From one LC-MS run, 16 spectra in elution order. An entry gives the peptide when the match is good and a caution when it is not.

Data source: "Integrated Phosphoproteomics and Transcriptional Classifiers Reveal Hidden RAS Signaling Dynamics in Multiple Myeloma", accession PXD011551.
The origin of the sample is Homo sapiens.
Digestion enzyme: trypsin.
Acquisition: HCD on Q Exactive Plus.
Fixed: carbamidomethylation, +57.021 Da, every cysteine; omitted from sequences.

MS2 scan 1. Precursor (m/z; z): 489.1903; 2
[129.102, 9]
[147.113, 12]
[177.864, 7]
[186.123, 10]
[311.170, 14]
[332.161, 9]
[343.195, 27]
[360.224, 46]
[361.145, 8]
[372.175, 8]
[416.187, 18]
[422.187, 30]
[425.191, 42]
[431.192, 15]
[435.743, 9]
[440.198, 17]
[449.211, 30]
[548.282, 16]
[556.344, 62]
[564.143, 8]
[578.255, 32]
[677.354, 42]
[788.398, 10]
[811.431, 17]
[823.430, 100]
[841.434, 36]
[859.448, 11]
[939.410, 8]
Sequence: SS[Phospho]S[Phospho]PVNVK 0.40; S[Phospho]SS[Phospho]PVNVK 0.35; S[Phospho]S[Phospho]SPVNVK 0.15
The site of the modification is ambiguous.
From protein: Heterogeneous nuclear ribonucleoprotein U (HNRNPU, Q00839)
Fragment annotation (first sequence): [(129.102, "y1-H2O"), (147.113, "y1"), (311.170, "int(PVN)"), (343.195, "y3-NH3"), (360.224, "y3"), (440.198, "p-H3PO4^2+"), (556.344, "y5")]

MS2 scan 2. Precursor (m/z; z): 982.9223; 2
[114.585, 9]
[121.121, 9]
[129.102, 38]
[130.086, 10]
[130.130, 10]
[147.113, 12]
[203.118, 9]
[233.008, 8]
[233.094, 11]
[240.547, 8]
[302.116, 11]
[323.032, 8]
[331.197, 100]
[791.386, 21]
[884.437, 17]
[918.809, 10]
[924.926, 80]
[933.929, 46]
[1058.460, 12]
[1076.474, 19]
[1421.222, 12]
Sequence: MTSLETKTS[Phospho]DTETEPSK 0.45; MTSLETKT[Phospho]SDTETEPSK 0.30
The site of the modification is ambiguous.
Fragment annotation (first sequence): [(129.102, "y1-H2O"), (130.086, "y1-NH3"), (147.113, "y1"), (233.094, "b2"), (302.116, "b3-H2O"), (331.197, "y3"), (791.386, "b7"), (933.929, "p-H3PO4^2+"), (1076.474, "b10-H3PO4")]

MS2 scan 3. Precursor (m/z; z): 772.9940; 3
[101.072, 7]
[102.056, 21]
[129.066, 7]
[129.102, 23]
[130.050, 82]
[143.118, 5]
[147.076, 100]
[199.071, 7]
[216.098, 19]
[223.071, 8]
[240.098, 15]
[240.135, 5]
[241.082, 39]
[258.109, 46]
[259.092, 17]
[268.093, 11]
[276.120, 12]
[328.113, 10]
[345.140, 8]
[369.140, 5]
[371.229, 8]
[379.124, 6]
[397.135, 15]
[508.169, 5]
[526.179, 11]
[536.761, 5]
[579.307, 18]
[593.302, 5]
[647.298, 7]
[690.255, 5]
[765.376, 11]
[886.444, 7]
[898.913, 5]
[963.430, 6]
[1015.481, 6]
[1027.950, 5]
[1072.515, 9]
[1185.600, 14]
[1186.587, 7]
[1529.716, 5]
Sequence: KLEKEEEEGISQESS[Phospho]EEEQ 0.55; KLEKEEEEGISQES[Phospho]SEEEQ 0.30
The site of the modification is ambiguous.
From protein: High mobility group protein HMG-I/HMG-Y (HMGA1, P17096)
Fragment annotation (first sequence): [(101.072, "immonium Q"), (102.056, "immonium E"), (129.066, "y1-H2O"), (130.050, "y1-NH3"), (147.076, "y1"), (216.098, "int(SQ)"), (258.109, "y2-H2O"), (259.092, "y2-NH3"), (276.120, "y2"), (345.140, "int(SQE)"), (371.229, "b3"), (536.761, "b9^2+"), (593.302, "b10^2+"), (690.255, "y6-H3PO4"), (765.376, "b13^2+"), (886.444, "b7"), (1072.515, "b9"), (1185.600, "b10")]

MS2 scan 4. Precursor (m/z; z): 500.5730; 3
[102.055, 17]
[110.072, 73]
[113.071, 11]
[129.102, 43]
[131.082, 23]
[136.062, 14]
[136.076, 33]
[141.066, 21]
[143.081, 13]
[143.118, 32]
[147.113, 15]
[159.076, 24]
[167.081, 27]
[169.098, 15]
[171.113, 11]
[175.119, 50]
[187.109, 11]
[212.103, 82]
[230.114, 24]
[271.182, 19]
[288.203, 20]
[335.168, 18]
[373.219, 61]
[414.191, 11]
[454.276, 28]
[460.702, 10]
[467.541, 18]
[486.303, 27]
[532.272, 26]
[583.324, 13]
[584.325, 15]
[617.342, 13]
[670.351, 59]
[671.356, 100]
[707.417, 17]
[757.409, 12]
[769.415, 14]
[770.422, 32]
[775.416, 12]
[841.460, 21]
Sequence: RASGT[Phospho]TAGTMLPTR 0.35; RASGTT[Phospho]AGTMLPTR 0.30; RAS[Phospho]GTTAGTMLPTR 0.20
The site of the modification is ambiguous.
From protein: Isoform 2 of Diacylglycerol kinase zeta (DGKZ, Q13574-1)
Fragment annotation (first sequence): [(175.119, "y1"), (373.219, "y3"), (486.303, "y4"), (617.342, "y5"), (757.409, "y7-H2O"), (775.416, "y7")]

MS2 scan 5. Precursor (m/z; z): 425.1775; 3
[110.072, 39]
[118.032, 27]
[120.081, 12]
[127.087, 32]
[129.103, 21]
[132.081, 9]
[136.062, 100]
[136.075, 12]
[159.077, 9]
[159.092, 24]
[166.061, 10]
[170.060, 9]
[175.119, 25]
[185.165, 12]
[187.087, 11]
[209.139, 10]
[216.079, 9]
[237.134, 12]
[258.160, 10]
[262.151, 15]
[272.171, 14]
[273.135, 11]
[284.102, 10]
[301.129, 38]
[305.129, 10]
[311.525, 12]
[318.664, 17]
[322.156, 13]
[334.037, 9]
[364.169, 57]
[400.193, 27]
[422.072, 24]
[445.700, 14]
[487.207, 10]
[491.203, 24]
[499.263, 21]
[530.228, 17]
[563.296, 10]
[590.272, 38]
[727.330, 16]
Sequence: VWYHVCS[Phospho]SR 0.95
Bonds covered: 2 of 8
From protein: ATP-dependent RNA helicase DDX1 (DDX1, Q92499)
Order taken from the database: V1-S7
Fragment annotation: [(110.072, "immonium H"), (136.075, "immonium Y"), (159.092, "immonium W"), (175.119, "y1"), (258.160, "a2"), (262.151, "y2"), (364.169, "y6-H3PO4^2+"), (445.700, "y7-H3PO4^2+"), (487.207, "int(WYH)"), (491.203, "y4-H3PO4"), (590.272, "y5-H3PO4"), (727.330, "y6-H3PO4")]

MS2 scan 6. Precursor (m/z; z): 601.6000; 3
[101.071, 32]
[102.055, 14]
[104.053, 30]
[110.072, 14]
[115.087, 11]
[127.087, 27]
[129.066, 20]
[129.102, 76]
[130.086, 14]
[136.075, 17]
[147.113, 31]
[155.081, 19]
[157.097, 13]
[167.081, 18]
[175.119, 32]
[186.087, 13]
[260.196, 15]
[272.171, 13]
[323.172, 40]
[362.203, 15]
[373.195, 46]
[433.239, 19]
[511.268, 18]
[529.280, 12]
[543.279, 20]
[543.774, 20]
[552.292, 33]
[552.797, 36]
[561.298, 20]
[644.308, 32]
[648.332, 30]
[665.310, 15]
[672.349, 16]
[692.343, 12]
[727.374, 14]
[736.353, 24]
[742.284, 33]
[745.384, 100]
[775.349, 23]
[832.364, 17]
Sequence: KSMS[Phospho]LDMGQPSQANTK 0.60; KS[Phospho]MSLDMGQPSQANTK 0.40
The site of the modification is ambiguous.
From protein: Neurofibromin (NF1, P21359)
Fragment annotation (first sequence): [(101.071, "immonium Q"), (104.053, "immonium M"), (129.102, "y1-H2O"), (130.086, "y1-NH3"), (147.113, "y1"), (186.087, "int(GQ)"), (362.203, "y3"), (373.195, "y7^2+"), (433.239, "y4"), (529.280, "b5-H3PO4"), (561.298, "y5"), (644.308, "b6-H3PO4"), (648.332, "y6"), (727.374, "y7-H2O"), (742.284, "b6"), (745.384, "y7"), (775.349, "b7-H3PO4"), (832.364, "b8-H3PO4")]

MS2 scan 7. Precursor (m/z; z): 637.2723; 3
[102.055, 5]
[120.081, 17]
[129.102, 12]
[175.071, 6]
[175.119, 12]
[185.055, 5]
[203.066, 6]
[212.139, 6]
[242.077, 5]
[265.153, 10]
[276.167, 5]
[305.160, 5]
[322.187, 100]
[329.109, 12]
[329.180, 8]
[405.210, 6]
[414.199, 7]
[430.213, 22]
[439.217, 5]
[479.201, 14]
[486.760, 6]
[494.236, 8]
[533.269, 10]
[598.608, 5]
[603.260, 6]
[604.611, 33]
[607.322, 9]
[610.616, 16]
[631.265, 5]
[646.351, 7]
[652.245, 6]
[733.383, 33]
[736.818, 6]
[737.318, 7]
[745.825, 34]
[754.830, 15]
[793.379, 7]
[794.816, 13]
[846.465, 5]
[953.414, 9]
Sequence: FRRS[Phospho]QSDCGELGDFR 0.90; FRRSQS[Phospho]DCGELGDFR 0.10
The site of the modification is ambiguous.
Bonds covered: 6 of 14
From protein: CapZ-interacting protein (RCSD1, Q6JBY9)
Order taken from the database: F1-D7, G9-E10, G12-D13
Fragment annotation (first sequence): [(102.055, "immonium E"), (120.081, "immonium F"), (175.071, "int(SD-CO)"), (175.119, "y1"), (185.055, "int(SD-H2O)"), (203.066, "int(SD)"), (265.153, "b4-H3PO4^2+"), (305.160, "y2-NH3"), (322.187, "y2"), (329.180, "b5-H3PO4^2+"), (430.213, "b7-H3PO4^2+"), (479.201, "b7^2+"), (494.236, "y4"), (603.260, "b10-H3PO4^2+"), (604.611, "p-H3PO4^3+"), (607.322, "y5"), (631.265, "p-H2O^3+"), (652.245, "b10^2+"), (737.318, "b5-H2O"), (745.825, "b13-H3PO4^2+"), (754.830, "y13-H3PO4^2+"), (793.379, "y7"), (794.816, "b13^2+"), (953.414, "y8")]

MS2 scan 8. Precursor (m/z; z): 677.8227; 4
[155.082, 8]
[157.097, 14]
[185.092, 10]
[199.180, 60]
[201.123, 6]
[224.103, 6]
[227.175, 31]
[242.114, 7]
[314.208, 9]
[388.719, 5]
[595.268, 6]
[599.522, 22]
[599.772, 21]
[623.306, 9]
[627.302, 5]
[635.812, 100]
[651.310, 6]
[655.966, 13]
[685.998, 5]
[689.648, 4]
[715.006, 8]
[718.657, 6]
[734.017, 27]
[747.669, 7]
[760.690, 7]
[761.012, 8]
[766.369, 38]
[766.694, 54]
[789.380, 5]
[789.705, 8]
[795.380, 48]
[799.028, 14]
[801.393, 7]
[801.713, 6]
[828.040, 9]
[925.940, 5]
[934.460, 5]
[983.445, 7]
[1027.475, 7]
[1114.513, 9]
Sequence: IISPGSSTPSSTRS[Phospho]PPPGRDESYPR 0.60; IISPGSSTPS[Phospho]STRSPPPGRDESYPR 0.15; IISPGSSTPSS[Phospho]TRSPPPGRDESYPR 0.10; IISPGSSTPSST[Phospho]RSPPPGRDESYPR 0.05
The site of the modification is ambiguous.
From protein: Regulation of nuclear pre-mRNA domain-containing protein 2 (RPRD2, Q5VT52)
Fragment annotation (first sequence): [(155.082, "int(PG)"), (157.097, "int(SP-CO)"), (185.092, "int(SP)"), (199.180, "a2"), (201.123, "int(IS)"), (224.103, "int(SPG-H2O)"), (227.175, "b2"), (242.114, "int(SPG)"), (314.208, "b3"), (599.522, "y22^4+"), (599.772, "y22^4+ isotope"), (627.302, "y11-NH3^2+"), (635.812, "y11^2+"), (651.310, "y5"), (655.966, "y17^3+"), (689.648, "y18^3+"), (718.657, "y19^3+"), (747.669, "y20^3+"), (799.028, "y22^3+"), (828.040, "y23^3+"), (934.460, "y17-H3PO4^2+"), (983.445, "y17^2+")]

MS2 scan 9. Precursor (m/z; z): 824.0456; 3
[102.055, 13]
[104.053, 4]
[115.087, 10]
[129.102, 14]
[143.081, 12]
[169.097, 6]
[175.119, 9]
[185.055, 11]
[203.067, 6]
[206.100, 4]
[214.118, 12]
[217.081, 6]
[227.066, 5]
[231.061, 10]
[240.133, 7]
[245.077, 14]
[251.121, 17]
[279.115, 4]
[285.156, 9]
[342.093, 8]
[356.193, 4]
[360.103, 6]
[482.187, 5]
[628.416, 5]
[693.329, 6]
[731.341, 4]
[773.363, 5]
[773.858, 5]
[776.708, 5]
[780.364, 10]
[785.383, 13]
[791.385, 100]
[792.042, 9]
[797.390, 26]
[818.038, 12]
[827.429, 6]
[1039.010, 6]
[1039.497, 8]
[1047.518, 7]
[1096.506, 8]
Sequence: MFGGPGTASRPSSSRS[Phospho]YVTTSTR 0.15; MFGGPGTASRPSSS[Phospho]RSYVTTSTR 0.10; MFGGPGTASRPSS[Phospho]SRSYVTTSTR 0.10; MFGGPGTASRPS[Phospho]SSRSYVTTSTR 0.10
The site of the modification is ambiguous.
Fragment annotation (first sequence): [(104.053, "immonium M"), (175.119, "y1"), (251.121, "a2"), (279.115, "b2"), (731.341, "y21^3+"), (773.363, "b16-H3PO4^2+"), (780.364, "y22^3+"), (791.385, "p-H3PO4^3+"), (818.038, "p-H2O^3+"), (827.429, "y7"), (1047.518, "y21-H3PO4^2+"), (1096.506, "y21^2+")]

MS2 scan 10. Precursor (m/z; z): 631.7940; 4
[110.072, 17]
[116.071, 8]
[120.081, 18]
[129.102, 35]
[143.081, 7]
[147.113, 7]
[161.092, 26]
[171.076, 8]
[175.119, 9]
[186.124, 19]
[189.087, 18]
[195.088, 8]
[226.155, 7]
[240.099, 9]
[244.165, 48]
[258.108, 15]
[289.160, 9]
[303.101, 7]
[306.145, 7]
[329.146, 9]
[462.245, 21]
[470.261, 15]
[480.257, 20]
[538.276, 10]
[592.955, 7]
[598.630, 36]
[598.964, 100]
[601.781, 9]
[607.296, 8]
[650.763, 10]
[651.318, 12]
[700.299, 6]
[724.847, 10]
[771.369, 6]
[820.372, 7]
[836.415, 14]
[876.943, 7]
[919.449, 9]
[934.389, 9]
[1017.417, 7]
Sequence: HGLATPPLSSTLRS[Phospho]PSHS[Phospho]PEHR 0.30; HGLATPPLS[Phospho]STLRSPSHS[Phospho]PEHR 0.20; HGLATPPLSS[Phospho]TLRSPSHS[Phospho]PEHR 0.15; HGLATPPLSSTLRSPS[Phospho]HS[Phospho]PEHR 0.10
The site of the modification is ambiguous.
Fragment annotation (first sequence): [(110.072, "immonium H"), (175.119, "y1"), (195.088, "b2"), (289.160, "b6^2+"), (462.245, "b5-H2O"), (480.257, "b5"), (538.276, "y4"), (607.296, "b17^3+"), (820.372, "y14-H3PO4^2+")]

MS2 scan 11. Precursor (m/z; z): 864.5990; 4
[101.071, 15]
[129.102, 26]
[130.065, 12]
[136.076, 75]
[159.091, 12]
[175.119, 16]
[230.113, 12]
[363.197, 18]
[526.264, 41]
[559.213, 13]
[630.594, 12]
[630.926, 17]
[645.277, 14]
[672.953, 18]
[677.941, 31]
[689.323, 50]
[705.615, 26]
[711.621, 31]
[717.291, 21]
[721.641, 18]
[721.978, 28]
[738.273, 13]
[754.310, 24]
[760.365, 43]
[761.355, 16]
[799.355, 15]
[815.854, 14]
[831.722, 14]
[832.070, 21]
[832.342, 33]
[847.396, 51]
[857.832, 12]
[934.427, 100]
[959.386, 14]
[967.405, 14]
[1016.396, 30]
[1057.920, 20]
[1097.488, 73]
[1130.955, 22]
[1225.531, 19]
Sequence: RS[Phospho]RS[Phospho]HSDNDRPNCSWNTQYSSAYYTSR 0.25; RSRS[Phospho]HS[Phospho]DNDRPNCSWNTQYSSAYYTSR 0.25; RS[Phospho]RSHS[Phospho]DNDRPNCSWNTQYSSAYYTSR 0.25
The site of the modification is ambiguous.
Fragment annotation (first sequence): [(101.071, "immonium Q"), (136.076, "immonium Y"), (159.091, "immonium W"), (175.119, "y1"), (230.113, "int(TQ)"), (363.197, "y3"), (526.264, "y4"), (559.213, "b9-H3PO4^2+"), (689.323, "y5"), (760.365, "y6"), (847.396, "y7"), (934.427, "y8"), (959.386, "b15-H3PO4^2+"), (1016.396, "b16-H3PO4^2+"), (1097.488, "y9"), (1130.955, "b18-H3PO4^2+"), (1225.531, "y10")]

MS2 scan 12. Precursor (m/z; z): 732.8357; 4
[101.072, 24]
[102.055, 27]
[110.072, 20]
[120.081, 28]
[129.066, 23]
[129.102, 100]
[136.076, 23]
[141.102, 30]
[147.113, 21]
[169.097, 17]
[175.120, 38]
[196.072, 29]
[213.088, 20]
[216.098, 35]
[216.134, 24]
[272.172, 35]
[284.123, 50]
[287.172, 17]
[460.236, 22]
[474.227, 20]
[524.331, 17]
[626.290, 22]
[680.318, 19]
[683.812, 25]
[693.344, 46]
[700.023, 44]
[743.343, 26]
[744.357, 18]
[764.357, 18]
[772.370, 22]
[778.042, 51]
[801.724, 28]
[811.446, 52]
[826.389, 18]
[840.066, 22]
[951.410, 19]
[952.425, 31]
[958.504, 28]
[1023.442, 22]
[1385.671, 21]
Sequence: GS[Phospho]SVDAPPRPCHTTPDSQFGTEHVLR 0.35; GSS[Phospho]VDAPPRPCHTTPDSQFGTEHVLR 0.25; GSSVDAPPRPCHTT[Phospho]PDSQFGTEHVLR 0.25; GSSVDAPPRPCHT[Phospho]TPDSQFGTEHVLR 0.05
The site of the modification is ambiguous.
From protein: Extended synaptotagmin-1 (ESYT1, Q9BSJ8)
Fragment annotation (first sequence): [(101.072, "immonium Q"), (102.055, "immonium E"), (110.072, "immonium H"), (120.081, "immonium F"), (175.120, "y1"), (284.123, "int(DAP)"), (524.331, "y4"), (693.344, "y12^2+"), (778.042, "y20^3+"), (801.724, "y21^3+"), (811.446, "y7"), (840.066, "y22^3+"), (958.504, "y8"), (1385.671, "y12")]

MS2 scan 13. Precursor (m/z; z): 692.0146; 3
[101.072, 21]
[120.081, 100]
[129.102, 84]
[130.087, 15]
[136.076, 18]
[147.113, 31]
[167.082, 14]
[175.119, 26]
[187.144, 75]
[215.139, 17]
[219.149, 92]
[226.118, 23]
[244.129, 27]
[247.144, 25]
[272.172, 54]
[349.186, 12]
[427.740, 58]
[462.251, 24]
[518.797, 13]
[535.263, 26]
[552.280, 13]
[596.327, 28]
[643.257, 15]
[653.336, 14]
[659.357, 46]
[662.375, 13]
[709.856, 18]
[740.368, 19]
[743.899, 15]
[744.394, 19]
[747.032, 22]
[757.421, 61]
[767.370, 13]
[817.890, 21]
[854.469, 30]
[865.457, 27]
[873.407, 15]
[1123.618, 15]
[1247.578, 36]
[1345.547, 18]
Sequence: FVDKYSISLS[Phospho]PPEQQKK 0.99
Bonds covered: 6 of 16
From protein: Arf-GAP with coiled-coil, ANK repeat and PH domain-containing protein 2 (ACAP2, Q15057)
Order taken from the database: F1-V2, D3-Y5, I7-S10, P12-K16
Fragment annotation: [(101.072, "immonium Q"), (120.081, "immonium F"), (129.102, "y1-H2O"), (130.087, "y1-NH3"), (136.076, "immonium Y"), (147.113, "y1"), (219.149, "a2"), (244.129, "int(DK)"), (247.144, "b2"), (427.740, "y7^2+"), (462.251, "y8-H3PO4^2+"), (518.797, "y9-H3PO4^2+"), (653.336, "b5"), (659.357, "p-H3PO4^3+"), (740.368, "b6"), (743.899, "y13-H3PO4^2+"), (744.394, "y13-H3PO4^2+ isotope"), (757.421, "y6"), (854.469, "y7"), (865.457, "y15-H3PO4^2+"), (1123.618, "y10-H3PO4")]

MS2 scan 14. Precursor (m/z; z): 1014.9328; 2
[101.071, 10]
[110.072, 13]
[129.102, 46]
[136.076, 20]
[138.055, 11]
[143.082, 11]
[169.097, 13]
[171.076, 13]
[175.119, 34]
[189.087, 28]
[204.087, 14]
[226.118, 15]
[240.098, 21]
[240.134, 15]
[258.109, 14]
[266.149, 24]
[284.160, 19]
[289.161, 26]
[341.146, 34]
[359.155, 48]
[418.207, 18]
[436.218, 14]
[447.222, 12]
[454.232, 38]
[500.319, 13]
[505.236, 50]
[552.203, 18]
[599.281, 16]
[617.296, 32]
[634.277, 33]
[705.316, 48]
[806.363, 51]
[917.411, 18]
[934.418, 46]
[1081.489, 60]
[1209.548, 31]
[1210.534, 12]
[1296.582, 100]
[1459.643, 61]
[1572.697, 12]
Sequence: STS[Phospho]TLYSQFQTAESENR 0.85; STST[Phospho]LYSQFQTAESENR 0.05
The site of the modification is ambiguous.
Bonds covered: 13 of 16
From protein: Myotubularin-related protein 5 (SBF1, O95248)
Order taken from the database: S1-T2, S3-L5
Fragment annotation (first sequence): [(101.071, "immonium Q"), (136.076, "immonium Y"), (171.076, "b2-H2O"), (175.119, "y1"), (189.087, "b2"), (258.109, "b3-H3PO4"), (289.161, "y2"), (359.155, "b4-H3PO4"), (418.207, "y3"), (505.236, "y4"), (552.203, "b5-H2O"), (634.277, "y5"), (705.316, "y6"), (806.363, "y7"), (934.418, "y8"), (1081.489, "y9"), (1209.548, "y10"), (1296.582, "y11"), (1459.643, "y12")]

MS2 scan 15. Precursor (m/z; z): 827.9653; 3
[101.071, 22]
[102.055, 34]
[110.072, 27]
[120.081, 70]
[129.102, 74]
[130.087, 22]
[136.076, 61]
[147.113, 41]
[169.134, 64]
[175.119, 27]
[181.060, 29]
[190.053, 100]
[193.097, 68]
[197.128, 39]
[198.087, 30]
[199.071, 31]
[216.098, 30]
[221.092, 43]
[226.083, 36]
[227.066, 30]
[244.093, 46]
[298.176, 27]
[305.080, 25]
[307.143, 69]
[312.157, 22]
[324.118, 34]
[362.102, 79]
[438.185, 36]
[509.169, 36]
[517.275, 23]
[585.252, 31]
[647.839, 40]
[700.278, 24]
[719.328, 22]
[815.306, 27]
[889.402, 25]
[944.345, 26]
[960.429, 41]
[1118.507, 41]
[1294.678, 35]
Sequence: QDPVT[Phospho]YIS[Phospho]ETDEEDDFMCK 0.25; QDPVTYIS[Phospho]ET[Phospho]DEEDDFMCK 0.15; QDPVT[Phospho]Y[Phospho]ISETDEEDDFMCK 0.15; QDPVTY[Phospho]IS[Phospho]ETDEEDDFMCK 0.15
The site of the modification is ambiguous.
Fragment annotation (first sequence): [(101.071, "a1"), (102.055, "immonium E"), (120.081, "immonium F"), (129.102, "y1-H2O"), (130.087, "y1-NH3"), (136.076, "immonium Y"), (147.113, "y1"), (216.098, "a2"), (226.083, "b2-H2O"), (227.066, "b2-NH3"), (244.093, "b2"), (307.143, "y2"), (312.157, "int(DPV)"), (324.118, "b3-NH3"), (438.185, "y3"), (509.169, "int(DDFM)"), (585.252, "y4"), (700.278, "y5"), (815.306, "y6"), (944.345, "y7")]

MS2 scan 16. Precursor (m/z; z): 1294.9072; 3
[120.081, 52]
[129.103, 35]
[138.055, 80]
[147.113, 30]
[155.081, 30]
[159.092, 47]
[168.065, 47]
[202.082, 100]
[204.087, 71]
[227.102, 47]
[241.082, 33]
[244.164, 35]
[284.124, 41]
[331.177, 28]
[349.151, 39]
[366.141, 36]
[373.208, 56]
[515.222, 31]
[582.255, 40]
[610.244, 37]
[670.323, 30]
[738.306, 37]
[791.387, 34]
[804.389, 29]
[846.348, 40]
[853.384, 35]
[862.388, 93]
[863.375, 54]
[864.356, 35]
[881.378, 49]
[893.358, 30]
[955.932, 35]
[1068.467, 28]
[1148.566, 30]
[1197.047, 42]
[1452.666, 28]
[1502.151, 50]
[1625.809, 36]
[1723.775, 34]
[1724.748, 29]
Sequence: SNFSSGPGFPEYGYPADTVWPAMEQVSSRPTS[Phospho]PEK 0.75; SNFSSGPGFPEYGYPADTVWPAMEQVSSRPT[Phospho]SPEK 0.05
The site of the modification is ambiguous.
From protein: Protein transport protein Sec16A (SEC16A, O15027)
Fragment annotation (first sequence): [(120.081, "immonium F"), (129.103, "y1-H2O"), (147.113, "y1"), (155.081, "int(GP)"), (159.092, "immonium W"), (202.082, "b2"), (227.102, "int(PE)"), (284.124, "int(PAD)"), (349.151, "b3"), (373.208, "y3"), (670.323, "int(PADTVW)"), (738.306, "y6"), (853.384, "y15-H2O^2+"), (862.388, "y15^2+"), (863.375, "b9-H2O"), (864.356, "b9-NH3"), (881.378, "b9"), (1068.467, "y9"), (1197.047, "y21^2+"), (1452.666, "y26-H3PO4^2+"), (1723.775, "y15")]